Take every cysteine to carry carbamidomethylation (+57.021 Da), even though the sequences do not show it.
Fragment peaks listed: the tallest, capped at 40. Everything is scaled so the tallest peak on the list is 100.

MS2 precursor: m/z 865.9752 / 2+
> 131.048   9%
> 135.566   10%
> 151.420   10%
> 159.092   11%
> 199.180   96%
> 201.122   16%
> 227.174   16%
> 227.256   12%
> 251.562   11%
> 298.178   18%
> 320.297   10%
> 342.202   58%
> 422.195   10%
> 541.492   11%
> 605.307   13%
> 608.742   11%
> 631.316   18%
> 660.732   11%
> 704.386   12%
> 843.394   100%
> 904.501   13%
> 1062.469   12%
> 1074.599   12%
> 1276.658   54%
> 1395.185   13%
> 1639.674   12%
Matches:
* IIDLSDAVTVVSEELK: 0.90
Chemical formula: C76H131N17O28 | Monoisotopic mass: 1729.9349 Da | Intensity explained: 50% | Bond coverage: 7 of 15 | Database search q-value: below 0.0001 | Organism: Nitrososphaera viennensis | Precursor neutral mass: 1729.936 Da | Residues whose order the peaks leave open: S5-D6, A7-V8, T9-V10, S12-K16
Fragment assignments:
  199.180 a2
  201.122 int(LS)
  227.174 b2
  342.202 b3
  605.307 y5
  704.386 y6
  904.501 y8
  1074.599 y10
  1276.658 y12

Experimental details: organism=Nitrososphaera viennensis EN76. Conditions of this sample: strain: EN76; material: cells; treatment: copper limitation (TETA chelator); time: 13 days; extract: TRIzol protein extract. Proteins were digested with trypsin. MS used: Q Exactive Plus. Peaks come from MaxQuant's processed lists, in which most multiply charged fragments are given as 1+.